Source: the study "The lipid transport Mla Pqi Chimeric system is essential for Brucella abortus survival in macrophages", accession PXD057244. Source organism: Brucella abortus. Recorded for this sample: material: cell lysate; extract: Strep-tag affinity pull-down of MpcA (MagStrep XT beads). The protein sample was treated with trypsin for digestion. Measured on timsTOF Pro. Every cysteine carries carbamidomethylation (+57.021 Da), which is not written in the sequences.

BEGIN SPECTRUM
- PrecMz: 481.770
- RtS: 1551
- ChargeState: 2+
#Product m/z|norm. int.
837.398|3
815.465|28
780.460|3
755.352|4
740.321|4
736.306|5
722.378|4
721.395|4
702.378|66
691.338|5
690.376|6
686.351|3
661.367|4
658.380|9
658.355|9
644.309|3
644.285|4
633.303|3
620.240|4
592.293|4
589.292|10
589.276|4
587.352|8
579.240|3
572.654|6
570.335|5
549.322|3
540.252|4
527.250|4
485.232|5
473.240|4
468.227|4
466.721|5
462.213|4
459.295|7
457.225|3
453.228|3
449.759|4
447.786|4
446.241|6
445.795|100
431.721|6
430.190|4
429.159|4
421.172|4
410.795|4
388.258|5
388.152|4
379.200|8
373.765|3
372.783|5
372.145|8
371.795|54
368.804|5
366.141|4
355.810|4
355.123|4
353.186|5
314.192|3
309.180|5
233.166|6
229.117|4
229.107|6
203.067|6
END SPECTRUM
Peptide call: FLDQAGIAK, 99%
Monoisotopic mass: 961.5233 Da
Explained intensity: 24%
Bonds covered: 5 of 8
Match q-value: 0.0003
Organism: Brucella abortus
Measured neutral mass: 961.525 Da
Residues the ladder does not order: G6-K9
Matched peaks:
- a2+, 233.166
- y4+, 388.258
- y5+, 459.295
- y6-NH3+, 570.335
- y6+, 587.352
- y7+, 702.378
- y8+, 815.465